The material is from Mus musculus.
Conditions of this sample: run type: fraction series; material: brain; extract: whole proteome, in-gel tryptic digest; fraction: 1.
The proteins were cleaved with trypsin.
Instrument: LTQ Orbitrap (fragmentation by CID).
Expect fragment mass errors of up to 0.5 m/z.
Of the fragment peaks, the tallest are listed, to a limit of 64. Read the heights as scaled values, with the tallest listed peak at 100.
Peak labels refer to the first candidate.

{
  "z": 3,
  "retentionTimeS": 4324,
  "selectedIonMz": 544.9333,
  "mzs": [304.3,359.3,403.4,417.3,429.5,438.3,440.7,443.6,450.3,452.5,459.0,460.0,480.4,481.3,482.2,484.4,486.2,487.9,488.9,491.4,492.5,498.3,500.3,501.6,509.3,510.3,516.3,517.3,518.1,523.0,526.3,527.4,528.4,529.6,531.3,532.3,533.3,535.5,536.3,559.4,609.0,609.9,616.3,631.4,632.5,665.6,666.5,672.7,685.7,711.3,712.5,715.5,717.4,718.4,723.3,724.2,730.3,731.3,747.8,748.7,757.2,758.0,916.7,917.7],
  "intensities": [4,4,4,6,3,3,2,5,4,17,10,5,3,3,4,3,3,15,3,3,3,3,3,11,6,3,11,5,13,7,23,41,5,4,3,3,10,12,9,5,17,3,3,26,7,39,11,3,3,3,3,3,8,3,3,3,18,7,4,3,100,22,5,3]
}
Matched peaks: 516.3 y4 | 631.4 y5 +D | 459.0 y7^2+ +WV | 527.4 y8^2+ +H | 609.0 y9^2+ +Y | 665.6 y10^2+ +L | 304.3 b2 +C[+71.0371]E | 417.3 b3 +L | 717.4 b5 +YH | 452.5 b6^2+ +W | 501.6 b7^2+ +V | 632.5 y5 isotope | 718.4 b5 isotope
Likeliest peptide: C[+71.0371]ELYHWVDLLDR
Assignment confidence: 75%
Measured neutral mass: 1631.778 Da